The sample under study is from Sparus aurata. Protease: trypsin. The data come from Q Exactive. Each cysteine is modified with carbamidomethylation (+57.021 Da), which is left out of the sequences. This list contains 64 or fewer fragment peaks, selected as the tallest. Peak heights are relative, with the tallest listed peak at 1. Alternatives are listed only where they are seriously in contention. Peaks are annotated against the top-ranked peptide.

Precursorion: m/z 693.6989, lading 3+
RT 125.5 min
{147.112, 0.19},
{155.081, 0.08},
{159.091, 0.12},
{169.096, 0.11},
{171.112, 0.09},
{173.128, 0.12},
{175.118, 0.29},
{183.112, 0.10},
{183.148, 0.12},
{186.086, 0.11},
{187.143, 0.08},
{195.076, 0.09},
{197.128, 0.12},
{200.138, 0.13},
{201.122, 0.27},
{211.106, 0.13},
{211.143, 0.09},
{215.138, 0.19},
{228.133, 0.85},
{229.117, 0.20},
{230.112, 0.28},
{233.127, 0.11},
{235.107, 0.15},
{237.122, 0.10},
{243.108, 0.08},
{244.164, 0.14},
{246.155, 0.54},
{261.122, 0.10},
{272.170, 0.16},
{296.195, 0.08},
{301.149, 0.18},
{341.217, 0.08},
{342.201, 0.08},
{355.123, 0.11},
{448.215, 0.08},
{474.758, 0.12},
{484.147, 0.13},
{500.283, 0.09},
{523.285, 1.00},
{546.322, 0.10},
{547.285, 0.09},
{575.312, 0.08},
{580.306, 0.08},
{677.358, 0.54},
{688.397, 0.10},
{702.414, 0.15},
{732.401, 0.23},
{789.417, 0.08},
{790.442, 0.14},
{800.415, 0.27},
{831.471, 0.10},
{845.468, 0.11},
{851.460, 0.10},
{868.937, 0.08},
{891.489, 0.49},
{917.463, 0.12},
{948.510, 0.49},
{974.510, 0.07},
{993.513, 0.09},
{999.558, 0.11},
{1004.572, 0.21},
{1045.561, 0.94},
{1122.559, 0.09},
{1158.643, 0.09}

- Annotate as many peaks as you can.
  y1 (175.118); b2 (230.112); b3 (301.149); b4 (448.215); b5 (547.285); y4 (580.306); y5 (677.358); y6 (790.442); y7 (891.489); y8 (1004.572)

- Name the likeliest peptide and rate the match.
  {"TQAFVSAQNQLTLPYLER": "firm"}
Likely interfering peptide: LNLPPYLTIDAR (2+, m/z 693.39): b2 (228.133); y2 (246.155); b3 (341.217); y5 (575.312); y6 (688.397); y7 (851.460); y8 (948.510); y9 (1045.561); y10 (1158.643)